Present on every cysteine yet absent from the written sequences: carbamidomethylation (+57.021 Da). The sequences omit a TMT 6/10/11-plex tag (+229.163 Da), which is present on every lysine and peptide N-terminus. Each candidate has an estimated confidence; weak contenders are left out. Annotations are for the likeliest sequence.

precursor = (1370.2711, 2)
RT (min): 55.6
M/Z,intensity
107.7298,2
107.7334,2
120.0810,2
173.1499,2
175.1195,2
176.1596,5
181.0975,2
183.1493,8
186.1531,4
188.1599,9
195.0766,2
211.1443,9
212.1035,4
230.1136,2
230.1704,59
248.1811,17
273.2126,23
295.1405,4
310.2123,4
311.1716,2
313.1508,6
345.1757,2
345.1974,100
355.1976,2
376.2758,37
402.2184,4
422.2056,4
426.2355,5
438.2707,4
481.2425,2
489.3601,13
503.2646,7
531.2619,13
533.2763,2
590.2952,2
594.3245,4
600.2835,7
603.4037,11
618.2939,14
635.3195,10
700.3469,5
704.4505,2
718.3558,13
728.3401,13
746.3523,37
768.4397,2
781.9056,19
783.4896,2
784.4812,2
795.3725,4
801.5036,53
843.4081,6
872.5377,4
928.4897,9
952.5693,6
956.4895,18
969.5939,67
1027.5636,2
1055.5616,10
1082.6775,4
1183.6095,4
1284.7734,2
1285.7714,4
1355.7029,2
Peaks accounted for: 376.2758 y1, 489.3601 y2, 603.4037 y3, 704.4505 y4, 801.5036 y5, 872.5377 y6, 969.5939 y7, 1082.6775 y8, 1284.7734 y10, 345.1974 b1, 402.2184 b2, 531.2619 b3, 618.2939 b4, 746.3523 b5, 843.4081 b6, 956.4895 b7, 1055.5616 b8, 1183.6095 b9, 1355.7029 b11, 783.4896 y5-18, 784.4812 y5-17, 952.5693 y7-17, 600.2835 b4-18, 728.3401 b5-18, 503.2646 a3, 590.2952 a4, 718.3558 a5, 928.4897 a7, 1027.5636 a8, 183.1493 PL-28 internal, 211.1443 PL internal, 212.1035 QT-18 internal, 230.1136 QT internal, 295.1405 SQP-18 internal, 310.2123 PLV internal, 313.1508 SQP internal, 426.2355 SQPL internal, 438.2707 QPLV internal, 481.2425 PAPTN internal, 594.3245 PAPTNL internal, 230.1704 whole tag, 1285.7714 y10 13C
Assignment: N(deam)GESQPLVQTAVTTIPAPTNLK selected as M+1
Confidence: fairly confident
Could also be: -
Mods: deamidation on N1
Formula: C115[13C]8H206N28[15N]2O39
Theoretical neutral mass: 2737.5268 Da
Matched intensity: 82%
Cleavages seen: 19 of 21

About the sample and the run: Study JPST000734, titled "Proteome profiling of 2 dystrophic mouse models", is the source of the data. The sample was sourced from Mus musculus. Conditions of this sample: strain: C57BL/6 background; material: tibialis anterior muscle; health: mixed: healthy and Duchenne muscular dystrophy models; multiplexed genotypes: wild type, mdx, mdx52 (3 mice each); fraction: IEF fraction 24. Digestion enzyme: trypsin. Tandem mass spectra were obtained on Q Exactive by means of HCD fragmentation.